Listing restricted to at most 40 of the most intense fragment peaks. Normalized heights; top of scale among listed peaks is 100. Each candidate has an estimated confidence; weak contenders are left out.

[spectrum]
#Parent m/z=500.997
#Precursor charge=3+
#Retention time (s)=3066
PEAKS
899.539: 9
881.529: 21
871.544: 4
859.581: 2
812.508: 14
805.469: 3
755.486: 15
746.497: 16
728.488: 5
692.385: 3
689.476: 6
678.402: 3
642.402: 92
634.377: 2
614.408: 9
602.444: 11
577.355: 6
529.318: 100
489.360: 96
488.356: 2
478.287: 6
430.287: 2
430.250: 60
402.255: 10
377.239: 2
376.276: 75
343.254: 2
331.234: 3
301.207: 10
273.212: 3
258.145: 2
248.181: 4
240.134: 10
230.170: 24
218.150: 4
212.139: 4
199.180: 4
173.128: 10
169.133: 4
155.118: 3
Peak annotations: y1 +K[+229.1629] at 376.28 | y2 +I at 489.36 | y3 +I at 602.44 | y4 +S at 689.48 | y5 +G at 746.50 | y6 +L at 859.58 | b1 +[+229.1629]-A at 301.21 | b2 +E at 430.25 | b3 +V at 529.32 | b4 +I at 642.40 | b5 +L at 755.49 | b6 +G at 812.51 | b7 +S at 899.54 | y5-H2O at 728.49 | b7-H2O at 881.53 | a1 at 273.21 | a2 at 402.26 | a4 at 614.41 | a7 at 871.54 | internal-LGS-H2O at 240.13 | internal-LGS at 258.15 | intact tag at 230.17
Best candidate: [+229.1629]-AEVILGSIIK[+229.1629] [0.99]
Modifications: a TMT 6/10/11-plex tag on the N-terminus and a TMT 6/10/11-plex tag on K10 | Calculated mass: 1499.9693 Da | Explained intensity: 90% | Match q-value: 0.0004 | Species: Rattus norvegicus | Neutral mass: 1499.969 Da

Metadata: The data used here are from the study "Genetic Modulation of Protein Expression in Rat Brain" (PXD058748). The sample derives from Rattus norvegicus. Recorded for this sample: material: whole brain. Proteolytic enzyme: trypsin. Measured on Orbitrap Fusion (HCD).